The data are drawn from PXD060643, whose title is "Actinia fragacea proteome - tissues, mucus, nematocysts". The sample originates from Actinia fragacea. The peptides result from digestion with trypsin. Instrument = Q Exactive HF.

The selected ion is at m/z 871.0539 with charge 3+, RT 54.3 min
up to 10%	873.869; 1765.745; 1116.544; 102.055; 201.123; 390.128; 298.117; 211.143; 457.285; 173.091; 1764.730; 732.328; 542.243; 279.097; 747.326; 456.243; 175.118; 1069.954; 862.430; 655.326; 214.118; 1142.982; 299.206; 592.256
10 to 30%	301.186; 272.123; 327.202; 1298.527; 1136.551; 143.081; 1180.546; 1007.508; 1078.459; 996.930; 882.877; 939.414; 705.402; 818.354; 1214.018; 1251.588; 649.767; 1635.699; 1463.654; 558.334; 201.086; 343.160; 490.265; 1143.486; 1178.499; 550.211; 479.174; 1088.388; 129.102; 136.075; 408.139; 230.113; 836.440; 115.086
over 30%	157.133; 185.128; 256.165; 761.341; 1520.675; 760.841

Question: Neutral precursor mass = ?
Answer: The value is 2610.140 Da, the product of (m/z − 1.00728) and 3.

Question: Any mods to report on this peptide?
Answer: No.

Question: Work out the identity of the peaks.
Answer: 102.055 Imm-E, 115.086 internal AA-CO, 129.102 y1-H2O, 136.075 Imm-Y, 143.081 internal AA, 157.133 a2, 173.091 internal AE-CO, 185.128 b2, 201.086 internal AE, 256.165 b3, 272.123 internal AAE, 279.097 internal YD, 299.206 a4, 301.186 y3, 327.202 b4, 390.128 internal EYD-H2O, 408.139 internal EYD, 456.243 b5, 457.285 y4, 479.174 internal AEYD, 558.334 y5, 705.402 y6, 732.328 y13++, 760.841 y14++, 761.341 y14++ isotope, 818.354 y15++, 836.440 y7, 873.869 y16-H2O++, 882.877 y16++, 939.414 y17++, 996.930 y18++, 1007.508 y9, 1069.954 y19-NH3++, 1078.459 y19++, 1136.551 y10, 1142.982 y20++, 1143.486 y20++ isotope, 1178.499 y21++, 1214.018 y22++, 1463.654 y13, 1520.675 y14, 1635.699 y15, 1764.730 y16, 1765.745 y16 isotope

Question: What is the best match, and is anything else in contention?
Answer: {"AIAAEYDIEDGPDDEGNMFTRPGK": 0.90}